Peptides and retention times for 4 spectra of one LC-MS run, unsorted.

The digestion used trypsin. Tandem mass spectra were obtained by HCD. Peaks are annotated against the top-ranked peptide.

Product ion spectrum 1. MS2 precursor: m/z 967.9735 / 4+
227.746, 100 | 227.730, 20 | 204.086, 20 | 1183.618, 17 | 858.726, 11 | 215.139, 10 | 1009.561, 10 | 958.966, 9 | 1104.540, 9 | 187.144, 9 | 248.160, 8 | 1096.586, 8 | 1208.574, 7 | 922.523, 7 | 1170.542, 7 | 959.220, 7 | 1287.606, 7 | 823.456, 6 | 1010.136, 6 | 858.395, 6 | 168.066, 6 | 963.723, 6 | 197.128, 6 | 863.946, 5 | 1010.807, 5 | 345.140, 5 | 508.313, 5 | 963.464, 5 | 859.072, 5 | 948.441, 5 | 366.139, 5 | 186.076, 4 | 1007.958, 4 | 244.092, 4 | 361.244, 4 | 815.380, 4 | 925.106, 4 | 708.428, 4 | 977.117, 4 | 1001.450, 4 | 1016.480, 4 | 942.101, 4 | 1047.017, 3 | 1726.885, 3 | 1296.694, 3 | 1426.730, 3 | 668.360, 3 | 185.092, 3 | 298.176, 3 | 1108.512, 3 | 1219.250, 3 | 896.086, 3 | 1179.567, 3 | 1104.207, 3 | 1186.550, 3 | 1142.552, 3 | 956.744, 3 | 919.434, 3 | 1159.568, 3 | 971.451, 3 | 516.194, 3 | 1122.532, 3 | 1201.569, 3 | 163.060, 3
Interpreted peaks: 248.160 -> y2+; 361.244 -> y3+; 508.313 -> y4+; 708.428 -> y6+; 823.456 -> y7+; 922.523 -> y8+; 1009.561 -> y9+; 1096.586 -> y10+; 1183.618 -> y11+; 1296.694 -> y12+; 1047.017 -> y19++; 1159.568 -> y21++; 1104.207 -> y30+++; 1142.552 -> y31+++; 215.139 -> b2+; 1108.512 -> b20++; 815.380 -> b22+++; 858.395 -> b23+++; 896.086 -> b24+++; 925.106 -> b25+++; 197.128 -> b2-H2O+; 298.176 -> b3-H2O+; 948.441 -> b17-H2O++; 187.144 -> a2+; 963.464 -> precursor-H2O++++; 963.723 -> precursor-NH3++++; 345.140 -> int TQD; 858.726 -> b23+++ 13C; 1104.540 -> y30+++ 13C
Putative IDs:
  ITTQDPSSEVNEHLPQHSSQVEEISSSVDSLFITK	99%
Retention time: 40.0 min

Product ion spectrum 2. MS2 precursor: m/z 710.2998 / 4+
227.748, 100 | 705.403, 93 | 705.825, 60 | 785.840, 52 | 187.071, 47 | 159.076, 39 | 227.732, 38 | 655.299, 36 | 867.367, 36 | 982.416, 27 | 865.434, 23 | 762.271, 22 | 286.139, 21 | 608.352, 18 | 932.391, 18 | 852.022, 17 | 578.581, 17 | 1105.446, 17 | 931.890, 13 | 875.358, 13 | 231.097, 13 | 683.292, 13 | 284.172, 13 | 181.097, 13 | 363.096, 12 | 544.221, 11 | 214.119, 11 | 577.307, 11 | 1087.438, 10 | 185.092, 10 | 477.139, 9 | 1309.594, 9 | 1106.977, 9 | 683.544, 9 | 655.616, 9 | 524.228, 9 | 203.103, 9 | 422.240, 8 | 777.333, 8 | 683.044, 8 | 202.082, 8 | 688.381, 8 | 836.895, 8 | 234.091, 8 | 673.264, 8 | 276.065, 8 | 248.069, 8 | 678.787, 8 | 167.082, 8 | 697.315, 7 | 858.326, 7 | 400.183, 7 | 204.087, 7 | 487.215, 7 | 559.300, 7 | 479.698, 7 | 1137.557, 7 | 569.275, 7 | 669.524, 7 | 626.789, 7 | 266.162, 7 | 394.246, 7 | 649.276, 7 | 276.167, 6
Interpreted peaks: 284.172 -> y2+; 608.352 -> y5+; 705.403 -> y6+; 865.434 -> y7+; 569.275 -> y10++; 626.789 -> y11++; 1309.594 -> y12+; 655.299 -> y12++; 705.825 -> y13++; 785.840 -> y14++; 524.228 -> y14+++; 867.367 -> y15++; 578.581 -> y15+++; 931.890 -> y16++; 982.416 -> y17++; 187.071 -> b2+; 286.139 -> b3+; 400.183 -> b4+; 487.215 -> b5+; 762.271 -> b7+; 875.358 -> b8+; 1105.446 -> b10+; 266.162 -> y2-H2O+; 688.381 -> y6-NH3+; 697.315 -> y13-NH3++; 777.333 -> y14-NH3++; 858.326 -> b8-NH3+; 1087.438 -> b10-H2O+; 159.076 -> a2+; 202.082 -> int NS; 203.103 -> int TE-CO; 214.119 -> int VN; 231.097 -> int TE; 248.069 -> int SC(+57.02); 276.065 -> int C(+57.02)D; 363.096 -> int SC(+57.02)D; 422.240 -> int PPNL; 477.139 -> int NSC(+57.02)D; 559.300 -> int PPNLH; 932.391 -> y16++ 13C
Putative IDs:
  DAVNSC(+57.02)DITEYC(+57.02)TGDSGQC(+57.02)PPNLHK	99%
Retention time: 28.6 min

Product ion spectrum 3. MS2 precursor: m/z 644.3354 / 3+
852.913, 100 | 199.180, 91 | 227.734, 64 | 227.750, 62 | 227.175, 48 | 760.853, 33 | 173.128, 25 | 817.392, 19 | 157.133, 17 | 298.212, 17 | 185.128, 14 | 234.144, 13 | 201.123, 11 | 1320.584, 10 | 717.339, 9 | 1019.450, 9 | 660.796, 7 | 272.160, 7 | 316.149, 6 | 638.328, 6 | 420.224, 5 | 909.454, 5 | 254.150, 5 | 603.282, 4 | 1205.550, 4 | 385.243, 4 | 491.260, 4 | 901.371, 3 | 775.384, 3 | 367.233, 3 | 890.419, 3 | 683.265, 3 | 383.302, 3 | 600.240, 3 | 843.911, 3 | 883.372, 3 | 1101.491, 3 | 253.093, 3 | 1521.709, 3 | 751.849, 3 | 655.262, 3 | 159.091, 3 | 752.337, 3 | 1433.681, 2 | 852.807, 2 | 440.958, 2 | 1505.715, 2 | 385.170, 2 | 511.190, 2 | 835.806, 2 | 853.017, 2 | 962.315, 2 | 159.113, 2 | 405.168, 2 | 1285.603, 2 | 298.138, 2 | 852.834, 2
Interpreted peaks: 234.144 -> y2+; 420.224 -> y3+; 491.260 -> y4+; 638.328 -> y5+; 775.384 -> y6+; 890.419 -> y7+; 1019.450 -> y8+; 1205.550 -> y10+; 603.282 -> y10++; 1320.584 -> y11+; 660.796 -> y11++; 717.339 -> y12++; 760.853 -> y13++; 817.392 -> y14++; 852.913 -> y15++; 909.454 -> y16++; 227.175 -> b2+; 298.212 -> b3+; 1101.491 -> y9-NH3+; 751.849 -> y13-H2O++; 752.337 -> y13-NH3++; 843.911 -> y15-H2O++; 199.180 -> a2+; 157.133 -> int IA-CO; 173.128 -> int LS-CO; 185.128 -> int IA; 201.123 -> int LS; 253.093 -> int DH; 254.150 -> int ALS-H2O; 272.160 -> int ALS; 298.138 -> int SID-H2O; 316.149 -> int SID; 385.243 -> int IALS; 159.091 -> W immonium
Putative IDs:
  LIALSIDSVEDHFAWSK	99%
Retention time: 42.0 min

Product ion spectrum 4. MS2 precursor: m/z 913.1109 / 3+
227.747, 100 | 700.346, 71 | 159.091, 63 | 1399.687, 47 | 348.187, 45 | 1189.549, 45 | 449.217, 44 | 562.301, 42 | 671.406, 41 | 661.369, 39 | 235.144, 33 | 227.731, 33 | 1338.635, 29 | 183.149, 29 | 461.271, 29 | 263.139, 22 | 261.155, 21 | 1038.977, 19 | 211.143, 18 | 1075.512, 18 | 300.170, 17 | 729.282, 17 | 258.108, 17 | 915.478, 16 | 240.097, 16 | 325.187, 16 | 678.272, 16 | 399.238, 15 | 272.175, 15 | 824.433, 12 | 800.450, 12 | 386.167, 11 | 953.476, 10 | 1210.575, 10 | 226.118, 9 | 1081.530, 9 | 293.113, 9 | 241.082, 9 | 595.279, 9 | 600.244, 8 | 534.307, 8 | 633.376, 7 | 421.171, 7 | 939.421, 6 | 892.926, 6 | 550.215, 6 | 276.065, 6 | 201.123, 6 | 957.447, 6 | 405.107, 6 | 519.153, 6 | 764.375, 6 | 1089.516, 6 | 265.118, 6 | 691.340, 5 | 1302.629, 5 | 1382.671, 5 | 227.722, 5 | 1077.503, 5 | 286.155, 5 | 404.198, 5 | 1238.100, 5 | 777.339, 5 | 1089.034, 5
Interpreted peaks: 261.155 -> y2+; 348.187 -> y3+; 461.271 -> y4+; 671.406 -> y6+; 800.450 -> y7+; 915.478 -> y8+; 1075.512 -> y9+; 1189.549 -> y10+; 595.279 -> y10++; 1302.629 -> y11+; 1399.687 -> y12+; 700.346 -> y12++; 764.375 -> y13++; 892.926 -> y15++; 957.447 -> y16++; 1038.977 -> y17++; 1238.100 -> y20++; 263.139 -> b2+; 449.217 -> b3+; 562.301 -> b4+; 661.369 -> b5+; 824.433 -> b6+; 953.476 -> b7+; 1081.530 -> b8+; 1210.575 -> b9+; 1338.635 -> b10+; 1382.671 -> y12-NH3+; 691.340 -> y12-H2O++; 235.144 -> a2+; 534.307 -> a4+; 633.376 -> a5+; 183.149 -> int PL-CO; 201.123 -> int LS; 211.143 -> int PL; 226.118 -> int QP; 240.097 -> int EQ-H2O; 258.108 -> int EQ; 265.118 -> int YE-CO; 272.175 -> int WL-CO; 276.065 -> int C(+57.02)D; 286.155 -> int VW; 293.113 -> int YE; 300.170 -> int WL; 325.187 -> int PLN; 386.167 -> int QEQ; 399.238 -> int VWL; 405.107 -> int C(+57.02)DE; 421.171 -> int YEQ; 519.153 -> int NC(+57.02)DE; 550.215 -> int YEQE; 600.244 -> int PLNC(+57.02)D; 729.282 -> int PLNC(+57.02)DE; 159.091 -> W immonium
Putative IDs:
  YVWLVYEQEQPLNC(+57.02)DEPILSNK	99%
Retention time: 42.1 min